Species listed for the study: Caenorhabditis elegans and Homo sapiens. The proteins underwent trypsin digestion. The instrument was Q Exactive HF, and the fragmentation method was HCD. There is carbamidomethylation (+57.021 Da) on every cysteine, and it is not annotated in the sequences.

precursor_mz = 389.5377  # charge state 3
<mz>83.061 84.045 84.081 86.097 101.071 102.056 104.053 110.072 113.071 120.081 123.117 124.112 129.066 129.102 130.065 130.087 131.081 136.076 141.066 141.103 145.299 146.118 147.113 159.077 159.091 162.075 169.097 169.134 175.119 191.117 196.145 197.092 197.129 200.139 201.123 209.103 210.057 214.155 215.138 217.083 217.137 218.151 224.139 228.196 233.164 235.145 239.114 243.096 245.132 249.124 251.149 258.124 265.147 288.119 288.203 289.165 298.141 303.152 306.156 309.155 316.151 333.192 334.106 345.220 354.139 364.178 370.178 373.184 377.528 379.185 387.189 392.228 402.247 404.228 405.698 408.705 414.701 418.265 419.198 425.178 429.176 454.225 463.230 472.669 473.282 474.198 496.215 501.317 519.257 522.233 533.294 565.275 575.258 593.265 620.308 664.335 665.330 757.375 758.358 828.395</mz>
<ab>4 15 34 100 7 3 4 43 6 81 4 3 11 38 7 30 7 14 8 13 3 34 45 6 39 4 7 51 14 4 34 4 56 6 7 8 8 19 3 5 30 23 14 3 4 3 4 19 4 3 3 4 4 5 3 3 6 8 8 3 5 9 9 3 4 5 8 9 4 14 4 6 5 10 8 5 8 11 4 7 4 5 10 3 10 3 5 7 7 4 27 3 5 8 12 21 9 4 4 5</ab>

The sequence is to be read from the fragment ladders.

The precursor at m/z 389.5377 with charge 3+ has a neutral mass of 1165.591 Da.

The y series is read from the C-terminus and starts from water plus a proton (19.018):
y1 147.113: +128.095 = K
y2 333.192: +186.079 = W
y3 404.228: +71.036 = A
y4 519.257: +115.029 = D
y5 620.308: +101.051 = T
y6 757.375: +137.067 = H
y7 828.395: +71.020 = A
Last y ion to whole peptide (MH+): 338.20 = residues not identified by this step

Partial sequence: [338.20 Da]AHTDAWK.

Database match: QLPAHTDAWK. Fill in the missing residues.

338.20: QLP, 338.195 by calculation
Whole peptide: calculated 1165.588 Da, measured 1165.591.

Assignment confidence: high, 99%
Fragment assignments: Imm-Q-NH3 at 84.05, Imm-K-NH3 at 84.08, Imm-L/I at 86.10, a1 at 101.07, Imm-H at 110.07, y1-H2O at 129.10, y1-NH3 at 130.09, y1 at 147.11, Imm-W at 159.09, a2 at 214.16, b2-H2O at 224.14, b5-H2O 2+ at 265.15, int TDA at 288.12, int PAH at 306.16, y8 3+ at 309.16, y2 at 333.19, int HTD at 354.14, y6-H2O 2+ at 370.18, b7-H2O 2+ at 373.18, y6 2+ at 379.19, b4-H2O at 392.23, y3 at 404.23, y7-H2O 2+ at 405.70, b8-H2O 2+ at 408.71, y7 2+ at 414.70, int AHTD at 425.18, y8-H2O 2+ at 454.23, y8 2+ at 463.23, int TDAW at 474.20, y4 at 519.26, int PAHTD at 522.23, int PAHTDA at 593.27, y5 at 620.31, y6 at 757.38, y7 at 828.40